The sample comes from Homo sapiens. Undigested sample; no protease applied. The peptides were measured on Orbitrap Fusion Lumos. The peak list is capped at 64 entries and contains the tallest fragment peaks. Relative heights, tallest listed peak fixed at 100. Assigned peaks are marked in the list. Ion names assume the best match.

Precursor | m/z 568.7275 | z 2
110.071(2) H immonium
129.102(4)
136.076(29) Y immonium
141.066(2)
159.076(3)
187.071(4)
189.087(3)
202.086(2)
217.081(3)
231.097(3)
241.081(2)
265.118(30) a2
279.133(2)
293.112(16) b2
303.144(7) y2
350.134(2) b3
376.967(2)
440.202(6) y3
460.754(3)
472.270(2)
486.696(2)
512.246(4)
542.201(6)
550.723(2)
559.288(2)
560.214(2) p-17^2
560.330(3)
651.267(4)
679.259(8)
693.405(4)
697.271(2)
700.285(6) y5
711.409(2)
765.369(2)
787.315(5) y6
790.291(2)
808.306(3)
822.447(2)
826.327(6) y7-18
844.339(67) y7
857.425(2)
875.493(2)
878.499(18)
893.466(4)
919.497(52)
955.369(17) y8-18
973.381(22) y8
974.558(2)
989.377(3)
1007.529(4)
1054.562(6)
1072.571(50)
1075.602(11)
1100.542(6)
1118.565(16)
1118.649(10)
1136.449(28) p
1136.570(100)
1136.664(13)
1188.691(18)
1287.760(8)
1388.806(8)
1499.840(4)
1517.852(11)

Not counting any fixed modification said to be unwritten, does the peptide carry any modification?
The answer is no.

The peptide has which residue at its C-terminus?
F = phenylalanine.

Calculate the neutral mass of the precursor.
The neutral mass is 1135.440 Da, from (m/z − 1.00728) × 2.

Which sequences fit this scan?
  YEGSMEHHF (very high, 99%)